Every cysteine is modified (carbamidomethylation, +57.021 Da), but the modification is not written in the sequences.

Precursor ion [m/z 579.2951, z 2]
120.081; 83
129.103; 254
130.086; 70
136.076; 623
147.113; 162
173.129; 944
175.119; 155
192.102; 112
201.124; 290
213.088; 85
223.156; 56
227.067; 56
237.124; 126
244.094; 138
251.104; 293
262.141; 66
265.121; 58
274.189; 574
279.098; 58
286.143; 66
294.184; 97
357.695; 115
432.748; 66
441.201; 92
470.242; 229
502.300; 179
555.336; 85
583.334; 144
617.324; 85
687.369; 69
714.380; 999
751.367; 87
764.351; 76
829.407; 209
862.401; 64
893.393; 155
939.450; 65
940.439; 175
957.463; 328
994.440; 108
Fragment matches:
a2	173.13
y1	175.12
b2	201.12
internal-DP	213.09
internal-QD	244.09
y2	274.19
y6 2+	357.70
internal-DPDL	441.20
y4	502.30
y5	617.32
y6	714.38
b7-H2O	751.37
y7	829.41
y8-H2O	939.45
y8-NH3	940.44
y8	957.46
Potential peptides:
1. TVQDPDLN(deam)VR, probability 0.99
Calculated monoisotopic mass: 1156.5724 Da; Intensity explained: 59%; Bonds covered: 7 of 9; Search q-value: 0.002

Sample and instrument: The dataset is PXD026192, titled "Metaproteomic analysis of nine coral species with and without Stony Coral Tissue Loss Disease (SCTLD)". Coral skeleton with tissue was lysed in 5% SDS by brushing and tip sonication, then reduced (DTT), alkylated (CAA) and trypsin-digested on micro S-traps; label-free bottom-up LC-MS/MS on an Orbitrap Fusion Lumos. Recorded for this sample: organism: Pseudodiploria clivosa; material: coral nubbin (tissue with skeleton). For digestion, trypsin was used. The experiment used Orbitrap Fusion Lumos as its mass spectrometer.